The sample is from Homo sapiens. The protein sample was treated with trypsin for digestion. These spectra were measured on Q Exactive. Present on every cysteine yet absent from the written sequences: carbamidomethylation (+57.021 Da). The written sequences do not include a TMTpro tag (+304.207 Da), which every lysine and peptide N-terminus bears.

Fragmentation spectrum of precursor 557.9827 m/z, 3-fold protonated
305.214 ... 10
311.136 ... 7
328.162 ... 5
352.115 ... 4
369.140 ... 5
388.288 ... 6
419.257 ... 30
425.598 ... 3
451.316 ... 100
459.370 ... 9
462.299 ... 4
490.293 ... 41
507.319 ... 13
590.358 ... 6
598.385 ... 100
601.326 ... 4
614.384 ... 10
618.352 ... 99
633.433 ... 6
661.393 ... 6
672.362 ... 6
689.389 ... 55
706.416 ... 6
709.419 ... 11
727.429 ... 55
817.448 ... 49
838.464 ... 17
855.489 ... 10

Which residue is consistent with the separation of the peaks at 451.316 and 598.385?
A gap of 147.069 fits phenylalanine (F), residue mass 147.068.

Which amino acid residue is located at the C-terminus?
Lysine, symbol K.

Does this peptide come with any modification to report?
No, nothing to report.

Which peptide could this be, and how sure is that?
NAQAQQEFK, probability 0.99

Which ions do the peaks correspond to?
451.316 → y1
598.385 → y2
727.429 → y3
855.489 → y4
419.257 → b1
490.293 → b2
618.352 → b3
689.389 → b4
817.448 → b5
709.419 → y3-H2O
838.464 → y4-NH3
601.326 → b3-NH3
672.362 → b4-NH3
462.299 → a2
590.358 → a3
661.393 → a4
328.162 → int(QAQ)
305.214 → intact tag

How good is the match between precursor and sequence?
Calculated m/z 557.9818 implies an error of +1.5 ppm.

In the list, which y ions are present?
y1, y2, y3 and y4.

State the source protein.
DnaJ homolog subfamily C member 7 (DNAJC7, Q99615), residues 129 to 137.